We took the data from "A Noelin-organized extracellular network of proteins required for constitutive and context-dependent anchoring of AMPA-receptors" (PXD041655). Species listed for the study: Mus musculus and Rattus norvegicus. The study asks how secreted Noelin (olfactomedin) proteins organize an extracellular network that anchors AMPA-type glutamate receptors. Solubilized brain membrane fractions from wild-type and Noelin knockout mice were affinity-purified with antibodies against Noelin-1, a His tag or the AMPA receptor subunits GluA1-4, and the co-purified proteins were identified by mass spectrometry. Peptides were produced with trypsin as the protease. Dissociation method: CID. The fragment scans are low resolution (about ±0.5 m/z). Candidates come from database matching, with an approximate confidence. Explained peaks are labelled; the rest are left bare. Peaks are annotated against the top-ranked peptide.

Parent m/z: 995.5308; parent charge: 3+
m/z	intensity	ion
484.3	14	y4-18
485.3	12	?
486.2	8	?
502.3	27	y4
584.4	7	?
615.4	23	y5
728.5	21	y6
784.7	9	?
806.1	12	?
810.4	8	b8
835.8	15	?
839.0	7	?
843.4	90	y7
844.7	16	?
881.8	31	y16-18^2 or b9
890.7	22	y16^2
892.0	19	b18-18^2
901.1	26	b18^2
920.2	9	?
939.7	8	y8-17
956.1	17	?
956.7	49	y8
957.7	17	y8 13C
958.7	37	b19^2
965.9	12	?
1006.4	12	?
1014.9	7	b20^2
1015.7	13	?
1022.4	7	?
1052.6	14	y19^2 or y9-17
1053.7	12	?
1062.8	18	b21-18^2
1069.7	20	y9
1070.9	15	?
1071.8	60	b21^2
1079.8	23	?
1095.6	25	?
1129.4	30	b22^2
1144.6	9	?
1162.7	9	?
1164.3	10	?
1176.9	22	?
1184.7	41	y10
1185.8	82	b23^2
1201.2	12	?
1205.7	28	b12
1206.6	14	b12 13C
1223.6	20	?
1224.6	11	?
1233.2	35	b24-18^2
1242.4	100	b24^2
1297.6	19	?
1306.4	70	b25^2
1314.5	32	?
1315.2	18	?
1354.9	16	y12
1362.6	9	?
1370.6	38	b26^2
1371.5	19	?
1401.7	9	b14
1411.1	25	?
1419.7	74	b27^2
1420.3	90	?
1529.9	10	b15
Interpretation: AHVTLGC(cam)AAD(-h2o)VQPVQTGLDLLDILQQVK
Confidence in the match: 35%
Other contenders: AHVTLGC(cam)AADVQPVQT(-h2o)GLDLLDILQQVK - 30%; AHVT(-h2o)LGC(cam)AADVQPVQTGLDLLDILQQVK - 10%
Neutral mass: 2983.571 Da